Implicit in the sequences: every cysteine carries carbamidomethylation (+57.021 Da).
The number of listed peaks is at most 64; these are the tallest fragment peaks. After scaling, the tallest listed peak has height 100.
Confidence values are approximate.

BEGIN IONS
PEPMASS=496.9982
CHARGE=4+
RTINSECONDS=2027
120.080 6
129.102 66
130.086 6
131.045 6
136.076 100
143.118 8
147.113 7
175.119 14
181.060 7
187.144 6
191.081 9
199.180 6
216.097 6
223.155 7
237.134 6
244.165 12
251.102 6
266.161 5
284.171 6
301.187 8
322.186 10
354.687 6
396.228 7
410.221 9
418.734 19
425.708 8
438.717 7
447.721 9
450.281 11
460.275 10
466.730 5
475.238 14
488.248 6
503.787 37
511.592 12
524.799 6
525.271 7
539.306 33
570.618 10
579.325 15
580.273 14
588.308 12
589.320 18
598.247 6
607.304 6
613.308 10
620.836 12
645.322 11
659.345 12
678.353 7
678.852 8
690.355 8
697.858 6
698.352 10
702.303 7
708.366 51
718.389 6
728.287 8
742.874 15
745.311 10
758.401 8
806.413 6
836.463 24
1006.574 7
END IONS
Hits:
1) [Carbamyl]-SQNKEDYAGLKEEFRK (99%)
Modifications: carbamylation on the N-terminus; Calculated mass: 1983.9650 Da; Intensity explained: 58%; Protein match: Glutathione S-transferase omega-1 (GSTO1, P78417); Position in protein: 133-148; Organism: Homo sapiens; Stretches of unproven order: Q2-K4, G9-L10, F14-R15
Ions assigned: imm. Y at 136.08; y(1)-H2O at 129.10; y(5) at 708.37; y(8)++ at 503.79; y(9)++ at 539.31; y(6) at 836.46; y(6)++ at 418.73; y(12)++ at 742.87; y(4) at 579.33; y(10)++ at 620.84; y(3) at 450.28; b(6) at 745.31; y(6)-NH3++ at 410.22; y(5)-H2O at 690.36; b(6)-NH3 at 728.29; y(11)++ isotope at 678.85; y(1) at 147.11; y(11)++ at 678.35; y(8) at 1006.57; imm. F at 120.08; y(5)++ at 354.69; y(1)-NH3 at 130.09; b(1) at 131.05

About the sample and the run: Taxonomy: Homo sapiens. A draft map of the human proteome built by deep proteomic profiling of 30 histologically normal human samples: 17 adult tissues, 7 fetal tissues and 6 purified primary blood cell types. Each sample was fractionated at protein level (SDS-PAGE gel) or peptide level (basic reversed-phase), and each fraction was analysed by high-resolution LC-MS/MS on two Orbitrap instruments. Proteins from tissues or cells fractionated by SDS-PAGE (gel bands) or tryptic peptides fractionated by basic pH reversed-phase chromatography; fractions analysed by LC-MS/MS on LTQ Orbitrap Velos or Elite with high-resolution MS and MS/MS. Conditions of this sample: clinical group: histologically normal; time: fetal; material: ovary; extract: basic reversed-phase peptide fractionation; method: basic reversed-phase fractionation, LTQ Orbitrap Elite; fraction: 20. The proteins had been digested by trypsin. The spectra were recorded with HCD fragmentation.